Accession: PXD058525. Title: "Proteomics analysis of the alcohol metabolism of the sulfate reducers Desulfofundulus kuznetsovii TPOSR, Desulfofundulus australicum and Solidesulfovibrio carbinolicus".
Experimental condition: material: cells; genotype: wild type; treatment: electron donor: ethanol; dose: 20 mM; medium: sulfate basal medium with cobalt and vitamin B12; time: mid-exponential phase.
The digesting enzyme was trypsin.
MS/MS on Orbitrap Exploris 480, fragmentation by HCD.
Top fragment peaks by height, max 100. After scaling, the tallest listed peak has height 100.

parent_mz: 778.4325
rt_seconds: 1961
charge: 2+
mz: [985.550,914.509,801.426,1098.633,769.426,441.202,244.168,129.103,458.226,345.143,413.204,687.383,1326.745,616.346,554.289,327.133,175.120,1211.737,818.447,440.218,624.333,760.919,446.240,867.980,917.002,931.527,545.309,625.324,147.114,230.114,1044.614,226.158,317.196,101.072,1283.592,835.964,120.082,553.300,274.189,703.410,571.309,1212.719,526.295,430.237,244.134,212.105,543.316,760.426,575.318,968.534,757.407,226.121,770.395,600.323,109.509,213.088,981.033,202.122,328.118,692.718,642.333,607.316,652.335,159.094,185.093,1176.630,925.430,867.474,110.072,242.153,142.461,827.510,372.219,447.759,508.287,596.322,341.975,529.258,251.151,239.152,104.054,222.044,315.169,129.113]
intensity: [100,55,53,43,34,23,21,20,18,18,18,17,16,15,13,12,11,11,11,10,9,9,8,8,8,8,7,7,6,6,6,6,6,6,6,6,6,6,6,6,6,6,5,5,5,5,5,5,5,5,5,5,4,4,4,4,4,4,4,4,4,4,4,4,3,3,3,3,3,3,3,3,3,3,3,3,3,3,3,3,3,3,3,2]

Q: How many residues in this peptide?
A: A total of 15 residues.

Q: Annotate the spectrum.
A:
175.120	y1 +R
317.196	y3 +AA
446.240	y4 +E
545.309	y5 +V
616.346	y6 +A
687.383	y7 +A
801.426	y8 +N
914.509	y9 +L
985.550	y10 +A
1098.633	y11 +L
1326.745	y13 +DL
230.114	b2 +QT
345.143	b3 +D
458.226	b4 +L
571.309	b5 +L
212.105	b2-H2O
213.088	b2-NH3
327.133	b3-H2O
328.118	b3-NH3
440.218	b4-H2O
441.202	b4-NH3
553.300	b5-H2O
554.289	b5-NH3
624.333	b6-H2O
625.324	b6-NH3
101.072	a1
202.122	a2
543.316	a5
769.426	precursor-H2O^2
242.153	internal-AAV
129.113	R immonium

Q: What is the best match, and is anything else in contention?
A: QTDLLALNAAVEAAR
Estimated probability: 99%
Not ruled out: none
Apparently also in the isolation window: WADKVGGDISIM[+15.9949]LLDKASLER [z=3] - y5 575.318, y6 703.410, y7 818.447, y8 931.527, y9 1044.614